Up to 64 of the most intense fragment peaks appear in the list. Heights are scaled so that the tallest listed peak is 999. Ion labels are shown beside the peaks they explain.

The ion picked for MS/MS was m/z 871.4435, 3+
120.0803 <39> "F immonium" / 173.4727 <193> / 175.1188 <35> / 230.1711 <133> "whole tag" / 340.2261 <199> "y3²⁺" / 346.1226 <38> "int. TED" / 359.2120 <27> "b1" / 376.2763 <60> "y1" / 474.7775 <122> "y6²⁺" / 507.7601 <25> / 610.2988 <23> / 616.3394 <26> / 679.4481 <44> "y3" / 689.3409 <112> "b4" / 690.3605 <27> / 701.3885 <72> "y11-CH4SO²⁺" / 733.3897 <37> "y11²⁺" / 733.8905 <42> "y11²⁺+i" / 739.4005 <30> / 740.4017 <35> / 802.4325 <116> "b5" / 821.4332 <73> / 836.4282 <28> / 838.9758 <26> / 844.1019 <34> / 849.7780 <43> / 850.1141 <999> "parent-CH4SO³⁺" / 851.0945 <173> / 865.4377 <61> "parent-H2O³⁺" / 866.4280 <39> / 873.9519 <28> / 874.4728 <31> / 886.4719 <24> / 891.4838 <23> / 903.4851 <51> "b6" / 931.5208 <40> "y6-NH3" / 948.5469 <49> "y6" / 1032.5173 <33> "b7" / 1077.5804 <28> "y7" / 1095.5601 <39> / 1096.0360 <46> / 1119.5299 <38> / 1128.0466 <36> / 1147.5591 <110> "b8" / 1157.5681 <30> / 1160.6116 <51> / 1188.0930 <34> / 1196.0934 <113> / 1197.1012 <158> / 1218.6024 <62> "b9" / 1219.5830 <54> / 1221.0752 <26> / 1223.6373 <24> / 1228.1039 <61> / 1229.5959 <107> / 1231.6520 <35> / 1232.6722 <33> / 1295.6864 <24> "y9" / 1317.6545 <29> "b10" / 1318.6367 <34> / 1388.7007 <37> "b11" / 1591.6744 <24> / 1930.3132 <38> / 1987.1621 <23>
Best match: (+229.16)-EC(+57.02)GILTEDAVAM(+15.99)EGPDFRK(+229.16)
Confidence in the match: near certain, 99%
Mods: a TMT 6/10/11-plex tag on the N-terminus, carbamidomethylation on C2, oxidation on M12 and a TMT 6/10/11-plex tag on K19
Theoretical neutral mass: 2611.3028 Da
Precursor error: +2.3 ppm
Explained intensity: 57%
From protein: Calcium-transporting ATPase (CHLRE_12g505350v5, A0A2K3D2Z5)
Residues: 619-637
Protein's organism: Chlamydomonas reinhardtii

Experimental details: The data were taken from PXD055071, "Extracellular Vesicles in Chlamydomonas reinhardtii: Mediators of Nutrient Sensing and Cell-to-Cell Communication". Sample organism: Chlamydomonas reinhardtii. Conditions of this sample: material: extracellular vesicles from culture medium. Proteins were subjected to digestion with trypsin. Precursors were fragmented using HCD; instrument: Orbitrap Fusion.